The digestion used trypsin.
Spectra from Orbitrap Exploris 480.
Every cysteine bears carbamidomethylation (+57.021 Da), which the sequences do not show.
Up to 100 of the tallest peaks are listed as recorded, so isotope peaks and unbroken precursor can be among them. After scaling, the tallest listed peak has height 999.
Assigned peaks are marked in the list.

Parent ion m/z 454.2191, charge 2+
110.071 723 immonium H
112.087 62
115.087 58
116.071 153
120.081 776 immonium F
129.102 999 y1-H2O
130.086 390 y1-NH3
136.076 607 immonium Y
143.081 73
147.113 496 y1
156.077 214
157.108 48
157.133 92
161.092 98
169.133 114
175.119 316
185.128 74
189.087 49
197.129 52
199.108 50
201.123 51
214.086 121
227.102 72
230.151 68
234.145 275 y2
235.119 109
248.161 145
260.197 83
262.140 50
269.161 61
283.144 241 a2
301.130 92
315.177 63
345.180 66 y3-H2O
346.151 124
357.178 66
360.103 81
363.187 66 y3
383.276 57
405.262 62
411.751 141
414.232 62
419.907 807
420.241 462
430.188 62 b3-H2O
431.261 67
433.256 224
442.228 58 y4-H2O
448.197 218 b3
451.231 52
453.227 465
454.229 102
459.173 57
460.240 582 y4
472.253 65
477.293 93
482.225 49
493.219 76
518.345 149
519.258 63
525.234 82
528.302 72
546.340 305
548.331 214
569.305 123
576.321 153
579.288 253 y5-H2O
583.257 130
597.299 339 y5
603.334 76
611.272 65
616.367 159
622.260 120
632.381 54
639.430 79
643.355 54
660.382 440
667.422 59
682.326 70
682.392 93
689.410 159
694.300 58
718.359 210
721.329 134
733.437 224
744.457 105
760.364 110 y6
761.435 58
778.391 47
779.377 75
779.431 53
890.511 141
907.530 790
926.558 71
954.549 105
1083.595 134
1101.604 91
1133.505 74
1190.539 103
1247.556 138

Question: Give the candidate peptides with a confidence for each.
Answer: FYHPESK, 99%

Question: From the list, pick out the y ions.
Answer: y1, y2, y3, y4, y5 and y6.

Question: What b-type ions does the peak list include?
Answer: b3.

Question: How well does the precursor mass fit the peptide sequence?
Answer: Theoretical m/z 454.2191; mass error +0.1 ppm.

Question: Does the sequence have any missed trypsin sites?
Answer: No missed cleavages.